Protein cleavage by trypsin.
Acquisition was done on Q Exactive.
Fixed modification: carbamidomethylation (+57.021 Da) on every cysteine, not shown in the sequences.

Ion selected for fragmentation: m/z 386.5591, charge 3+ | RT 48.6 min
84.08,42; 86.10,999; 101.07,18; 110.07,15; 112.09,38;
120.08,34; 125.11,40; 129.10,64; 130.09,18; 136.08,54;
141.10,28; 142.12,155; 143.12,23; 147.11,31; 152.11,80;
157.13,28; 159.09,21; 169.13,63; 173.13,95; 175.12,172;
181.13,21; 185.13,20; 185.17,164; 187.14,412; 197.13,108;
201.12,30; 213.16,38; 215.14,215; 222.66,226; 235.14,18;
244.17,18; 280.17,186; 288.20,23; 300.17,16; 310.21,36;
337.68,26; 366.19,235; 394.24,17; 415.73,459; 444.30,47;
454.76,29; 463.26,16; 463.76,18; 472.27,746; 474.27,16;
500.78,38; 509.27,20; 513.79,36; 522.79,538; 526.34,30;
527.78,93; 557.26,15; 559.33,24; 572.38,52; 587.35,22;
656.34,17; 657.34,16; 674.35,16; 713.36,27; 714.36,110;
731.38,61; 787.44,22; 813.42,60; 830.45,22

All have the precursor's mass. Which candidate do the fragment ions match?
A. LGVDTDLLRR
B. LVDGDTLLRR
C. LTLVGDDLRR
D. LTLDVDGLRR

Answer: C, LTLVGDDLRR. Matched b and y ions by option: 5 for A, 6 for B, 13 for C and 10 for D.

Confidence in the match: near certain, 99%
What each peak is:
175.12  y1
444.30  y3
222.66  y3^2+
559.33  y4
280.17  y4^2+
337.68  y5^2+
731.38  y6
366.19  y6^2+
830.45  y7
415.73  y7^2+
472.27  y8^2+
522.79  y9^2+
215.14  b2
656.34  y5-H2O
657.34  y5-NH3
813.42  y7-NH3
463.26  y8-H2O^2+
463.76  y8-NH3^2+
513.79  y9-H2O^2+
197.13  b2-H2O
310.21  b3-H2O
187.14  a2
185.17  int(LV-CO)
213.16  int(LV)
86.10  immonium L/I
112.09  immonium R-NH3